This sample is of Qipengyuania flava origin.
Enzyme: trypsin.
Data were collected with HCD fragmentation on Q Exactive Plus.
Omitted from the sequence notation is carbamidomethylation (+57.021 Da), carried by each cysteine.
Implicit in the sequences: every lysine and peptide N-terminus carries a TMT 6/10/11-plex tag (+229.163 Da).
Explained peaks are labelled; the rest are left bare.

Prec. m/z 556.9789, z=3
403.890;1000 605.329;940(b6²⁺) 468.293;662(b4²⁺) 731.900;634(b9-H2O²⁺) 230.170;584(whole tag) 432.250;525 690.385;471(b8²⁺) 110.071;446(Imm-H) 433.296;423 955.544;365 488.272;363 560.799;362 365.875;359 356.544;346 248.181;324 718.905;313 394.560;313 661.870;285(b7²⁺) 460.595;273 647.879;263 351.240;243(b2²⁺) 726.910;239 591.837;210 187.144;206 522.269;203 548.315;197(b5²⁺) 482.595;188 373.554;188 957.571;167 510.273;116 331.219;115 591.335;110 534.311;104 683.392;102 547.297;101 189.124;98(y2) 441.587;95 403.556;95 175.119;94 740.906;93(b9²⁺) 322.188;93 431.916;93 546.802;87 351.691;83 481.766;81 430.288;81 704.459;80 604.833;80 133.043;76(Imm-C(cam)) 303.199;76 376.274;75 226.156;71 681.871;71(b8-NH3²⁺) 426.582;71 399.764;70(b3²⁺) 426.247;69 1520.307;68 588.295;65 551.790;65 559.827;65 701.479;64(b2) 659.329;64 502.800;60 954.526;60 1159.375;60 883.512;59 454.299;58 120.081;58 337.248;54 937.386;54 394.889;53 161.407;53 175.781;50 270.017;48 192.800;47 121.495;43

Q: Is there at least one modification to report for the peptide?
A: No, nothing to report.

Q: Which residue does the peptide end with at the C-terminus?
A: G, glycine.

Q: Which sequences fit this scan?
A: NKPHCNIGTIG (prob. 0.99)

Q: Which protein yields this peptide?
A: Elongation factor Tu (tuf1, A0A3T1CJW6), residues 9 to 19; number of other genes with the same peptide: 1.